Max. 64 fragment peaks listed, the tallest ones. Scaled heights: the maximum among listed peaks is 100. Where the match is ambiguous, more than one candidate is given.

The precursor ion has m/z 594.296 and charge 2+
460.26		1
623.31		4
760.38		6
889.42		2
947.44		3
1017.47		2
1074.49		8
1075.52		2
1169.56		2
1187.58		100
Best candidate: IGQEHYDVAR
Match probability: 0.99
Modifications: none | Formula: C51H78N16O17 | Monoisotopic mass: 1186.5731 Da | Backbone bonds with an ion: 6 of 9 | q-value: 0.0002 | Measured neutral mass: 1186.577 Da | Residues the ladder does not order: D7-R10
Assigned peaks: 460.26 y4+, 623.31 y5+, 760.38 y6+, 889.42 y7+, 1017.47 y8+, 1074.49 y9+, 1187.58 parent+

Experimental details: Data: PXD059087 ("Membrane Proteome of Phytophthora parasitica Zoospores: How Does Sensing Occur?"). The material is from Phytophthora nicotianae. Sample details: material: zoospore flagella membrane fraction; time: zoospore stage; medium: V8 liquid medium, then 2% water agar for 7 days, zoospores released in water; extract: membrane-enriched (Mem-PER), SDS-PAGE gel band in-gel tryptic digest. Proteins were subjected to digestion with trypsin. Which instrument? timsTOF Pro.